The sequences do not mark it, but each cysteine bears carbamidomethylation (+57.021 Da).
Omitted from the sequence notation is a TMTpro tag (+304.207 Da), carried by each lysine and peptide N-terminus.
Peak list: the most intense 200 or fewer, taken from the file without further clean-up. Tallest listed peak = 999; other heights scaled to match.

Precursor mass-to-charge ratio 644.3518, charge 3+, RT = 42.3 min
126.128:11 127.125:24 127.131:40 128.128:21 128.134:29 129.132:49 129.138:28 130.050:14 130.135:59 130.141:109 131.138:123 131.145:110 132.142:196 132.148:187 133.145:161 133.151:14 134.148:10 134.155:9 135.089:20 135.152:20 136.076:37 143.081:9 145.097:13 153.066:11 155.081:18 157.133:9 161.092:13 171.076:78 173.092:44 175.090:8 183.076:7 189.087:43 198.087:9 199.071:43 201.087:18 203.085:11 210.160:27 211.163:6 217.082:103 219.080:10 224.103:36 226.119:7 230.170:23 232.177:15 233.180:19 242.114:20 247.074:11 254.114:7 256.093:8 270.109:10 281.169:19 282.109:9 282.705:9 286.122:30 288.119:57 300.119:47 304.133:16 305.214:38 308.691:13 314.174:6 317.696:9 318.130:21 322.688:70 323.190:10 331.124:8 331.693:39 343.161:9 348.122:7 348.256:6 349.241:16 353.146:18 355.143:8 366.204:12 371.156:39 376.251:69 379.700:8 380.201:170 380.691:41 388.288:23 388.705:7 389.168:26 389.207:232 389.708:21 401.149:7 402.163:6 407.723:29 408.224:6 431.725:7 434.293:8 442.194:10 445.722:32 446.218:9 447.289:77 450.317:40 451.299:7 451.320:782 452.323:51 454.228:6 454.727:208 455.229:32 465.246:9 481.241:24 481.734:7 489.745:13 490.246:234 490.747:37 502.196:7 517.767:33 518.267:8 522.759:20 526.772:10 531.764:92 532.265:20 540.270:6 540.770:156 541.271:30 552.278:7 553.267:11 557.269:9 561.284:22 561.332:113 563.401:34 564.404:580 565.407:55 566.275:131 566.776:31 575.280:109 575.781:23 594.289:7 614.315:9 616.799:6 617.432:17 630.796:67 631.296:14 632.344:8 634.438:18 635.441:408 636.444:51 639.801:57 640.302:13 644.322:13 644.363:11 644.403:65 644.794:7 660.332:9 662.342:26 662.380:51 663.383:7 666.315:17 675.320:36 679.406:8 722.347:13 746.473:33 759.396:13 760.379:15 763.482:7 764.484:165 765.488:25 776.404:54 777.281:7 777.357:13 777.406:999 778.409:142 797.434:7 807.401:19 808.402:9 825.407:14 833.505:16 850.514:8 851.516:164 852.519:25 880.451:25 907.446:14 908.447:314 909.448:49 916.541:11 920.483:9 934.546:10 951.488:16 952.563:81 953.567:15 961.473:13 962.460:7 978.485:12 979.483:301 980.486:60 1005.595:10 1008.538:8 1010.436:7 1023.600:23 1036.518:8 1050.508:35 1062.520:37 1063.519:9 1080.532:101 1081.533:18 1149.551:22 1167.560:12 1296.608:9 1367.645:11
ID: AANTDMATSEALK, 99%
Calculated monoisotopic mass: 1930.0327 Da
Precursor error: +0.5 ppm
Share of listed intensity explained: 68%
Species: Mus musculus
Measured neutral mass: 1930.034 Da
Peptide ends: one end was not made by the enzyme
Peak assignments:
| m/z | ion |
|---|---|
| 451.320 | y1 |
| 564.404 | y2 |
| 282.705 | y2++ |
| 635.441 | y3 |
| 764.484 | y4 |
| 851.516 | y5 |
| 952.563 | y6 |
| 1023.600 | y7 |
| 376.251 | b1 |
| 447.289 | b2 |
| 561.332 | b3 |
| 662.380 | b4 |
| 777.406 | b5 |
| 908.447 | b6 |
| 979.483 | b7 |
| 1080.532 | b8 |
| 1167.560 | b9 |
| 1296.608 | b10 |
| 1367.645 | b11 |
| 434.293 | y1-NH3 |
| 617.432 | y3-H2O |
| 746.473 | y4-H2O |
| 833.505 | y5-H2O |
| 934.546 | y6-H2O |
| 1005.595 | y7-H2O |
| 759.396 | b5-H2O |
| 760.379 | b5-NH3 |
| 961.473 | b7-H2O |
| 962.460 | b7-NH3 |
| 1062.520 | b8-H2O |
| 1149.551 | b9-H2O |
| 348.256 | a1 |
| 880.451 | a6 |
| 951.488 | a7 |
| 145.097 | int. AT-CO |
| 155.081 | int. AT-H2O |
| 161.092 | int. TS-CO |
| 171.076 | int. TS-H2O |
| 173.092 | int. AT |
| 175.090 | int. MA-CO |
| 183.076 | int. EA-H2O |
| 189.087 | int. TS |
| 199.071 | int. TD-H2O |
| 201.087 | int. EA |
| 203.085 | int. MA |
| 217.082 | int. TD |
| 219.080 | int. DM-CO |
| 247.074 | int. DM |
| 270.109 | int. SEA-H2O |
| 286.122 | int. MAT-H2O |
| 288.119 | int. SEA |
| 300.119 | int. TSE-H2O |
| 304.133 | int. MAT |
| 318.130 | int. TSE |
| 331.124 | int. NTD |
| 348.122 | int. TDM |
| 389.168 | int. ATSE |
| 402.163 | int. ANTD |
| 305.214 | intact tag |
| 126.128 | reporter |
| 127.125 | reporter |
| 127.131 | reporter |
| 128.128 | reporter |
| 128.134 | reporter |
| 129.132 | reporter |
| 129.138 | reporter |
| 130.135 | reporter |
| 130.141 | reporter |
| 131.138 | reporter |
| 131.145 | reporter |
| 132.142 | reporter |
| 132.148 | reporter |
| 133.145 | reporter |
| 133.151 | reporter |
| 134.148 | reporter |
| 134.155 | reporter |
| 135.152 | reporter |
| 452.323 | y1 13C |
| 565.407 | y2 13C |
| 636.444 | y3 13C |
| 663.383 | b4 13C |
| 765.488 | y4 13C |
| 778.409 | b5 13C |
| 852.519 | y5 13C |
| 909.448 | b6 13C |
| 953.567 | y6 13C |
| 980.486 | b7 13C |
| 1063.519 | b8-H2O 13C |
| 1081.533 | b8 13C |

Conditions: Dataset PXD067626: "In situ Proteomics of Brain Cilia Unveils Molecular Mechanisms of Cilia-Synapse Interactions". Sample source (organism): Mus musculus. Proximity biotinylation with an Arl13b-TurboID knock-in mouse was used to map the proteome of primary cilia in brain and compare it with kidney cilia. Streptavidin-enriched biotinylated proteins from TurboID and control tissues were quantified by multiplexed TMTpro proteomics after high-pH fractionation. Sample details: extract: streptavidin-enriched biotinylated proteins; fraction: fraction 4. Digested with trypsin. Fragmentation mode: HCD.